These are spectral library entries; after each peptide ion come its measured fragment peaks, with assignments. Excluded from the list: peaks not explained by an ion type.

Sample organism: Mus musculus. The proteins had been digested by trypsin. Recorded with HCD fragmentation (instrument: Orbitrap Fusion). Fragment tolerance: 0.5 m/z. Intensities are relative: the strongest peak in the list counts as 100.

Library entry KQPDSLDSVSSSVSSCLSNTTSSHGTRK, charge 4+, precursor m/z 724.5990
129.1 ... 29 = y1-H2O or b2++; 147.2 ... 6 = y1; 239.1 ... 6 = b2-H2O; 240.1 ... 10 = b2-NH3; 257.2 ... 11 = b2; 343.2 ... 4 = y6++; 436.4 ... 7 = b8++; 528.4 ... 9 = a5; 529.5 ... 12 = b10++; 588.5 ... 11 = y11++;
598.5 ... 13 = y5; 696.5 ... 27 = y13++; 783.6 ... 100 = y15++; 833.2 ... 26 = y16++; 871.4 ... 22 = b8; 876.7 ... 33 = y17++; 920.2 ... 29 = y18++; 963.7 ... 58 = y19++; 970.5 ... 14 = b9; 1057.6 ... 5 = b10;
1088.6 ... 7 = y10; 1175.6 ... 7 = y11; 1176.6 ... 5 = y11 13C; 1213.6 ... 6 = b12-H2O; 1231.5 ... 3 = b12
Match confidence: 0.99

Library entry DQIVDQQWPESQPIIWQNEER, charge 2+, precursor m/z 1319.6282
159.0 ... 30 = imm. W; 175.1 ... 29 = y1; 244.1 ... 48 = b2; 357.1 ... 52 = b3; 547.4 ... 30 = y4; 675.3 ... 35 = y5; 827.4 ... 34 = b7; 861.4 ... 60 = y6; 862.4 ... 34 = y6 13C; 974.5 ... 23 = y7;
995.5 ... 33 = b8-H2O; 1013.5 ... 44 = b8; 1014.5 ... 30 = b8 13C; 1184.7 ... 100 = y9; 1185.7 ... 51 = y9 13C
Match confidence: 0.99

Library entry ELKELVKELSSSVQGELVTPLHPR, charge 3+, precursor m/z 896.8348
175.0 ... 21 = y1; 243.1 ... 21 = b2; 272.2 ... 63 = y2; 409.2 ... 25 = y3; 585.3 ... 22 = b10++ or a5; 619.4 ... 100 = y5; 620.4 ... 21 = y5 13C; 695.4 ... 23 = b6-NH3; 712.5 ... 41 = b6; 720.4 ... 92 = y6;
819.5 ... 87 = y7; 932.6 ... 53 = y8; 933.5 ... 29 = y8 13C; 935.9 ... 38 = b17++; 989.4 ... 24 = y18++; 1026.7 ... 35 = b19-H2O++; 1082.7 ... 37 = b9; 1083.6 ... 30 = b9 13C; 1118.6 ... 90 = y10; 1119.6 ... 60 = y10 13C;
1229.6 ... 32 = y11-NH3; 1230.7 ... 22 = y11-NH3 13C; 1246.7 ... 37 = y11; 1247.7 ... 35 = y11 13C
Match confidence: 0.98

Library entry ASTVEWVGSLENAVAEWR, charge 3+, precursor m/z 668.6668
158.1 ... 6 = y1-NH3; 175.2 ... 13 = y1; 242.2 ... 21 = b3-H2O; 341.2 ... 15 = b4-H2O; 344.2 ... 8 = y2-NH3; 359.2 ... 9 = b4; 361.2 ... 40 = y2; 387.2 ... 8 = b7++; 470.3 ... 10 = b5-H2O; 488.3 ... 8 = b5;
490.3 ... 21 = y3; 561.3 ... 100 = y4; 562.3 ... 28 = y4 13C; 660.4 ... 73 = y5; 661.4 ... 24 = y5 13C; 674.4 ... 11 = b6; 731.4 ... 30 = y6; 732.4 ... 12 = y6 13C; 755.4 ... 8 = b7-H2O; 773.4 ... 10 = b7;
828.5 ... 6 = y7-NH3; 845.5 ... 54 = y7; 846.5 ... 22 = y7 13C; 899.5 ... 7 = b9-H2O; 956.5 ... 4 = y8-H2O; 957.5 ... 12 = y8-NH3; 958.5 ... 6 = y8-NH3 13C; 974.5 ... 27 = y8; 975.5 ... 15 = y8 13C; 1012.6 ... 5 = b10-H2O;
1087.6 ... 6 = y9; 1088.6 ... 4 = y9 13C; 1159.6 ... 4 = b11; 1174.6 ... 4 = y10; 1175.6 ... 3 = y10 13C; 1214.6 ... 5 = y11-NH3; 1231.6 ... 18 = y11; 1232.6 ... 10 = y11 13C; 1330.6 ... 4 = y12; 1344.6 ... 4 = b13;
1345.6 ... 3 = b13 13C
Match confidence: 0.99

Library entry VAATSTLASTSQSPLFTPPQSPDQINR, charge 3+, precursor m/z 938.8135
120.2 ... 3 = imm. F; 171.1 ... 6 = b2; 175.2 ... 5 = y1; 242.2 ... 4 = b3; 289.2 ... 3 = y2; 343.3 ... 4 = b4; 528.2 ... 8 = y9++; 530.3 ... 6 = y4; 576.5 ... 100 = y10++; 616.4 ... 4 = a7;
644.3 ... 8 = b7; 697.4 ... 5 = b8-H2O; 715.4 ... 6 = b8; 742.4 ... 10 = y6; 743.4 ... 5 = y6 13C; 829.5 ... 8 = y7; 830.5 ... 4 = y7 13C; 885.5 ... 4 = b10-H2O; 933.1 ... 9 = parent-H2O+++; 1054.6 ... 17 = y9;
1055.6 ... 9 = y9 13C; 1151.6 ... 66 = y10; 1152.6 ... 38 = y10 13C; 1187.6 ... 4 = b13-H2O; 1205.7 ... 6 = b13; 1252.6 ... 12 = y11; 1253.6 ... 8 = y11 13C
Match confidence: 0.99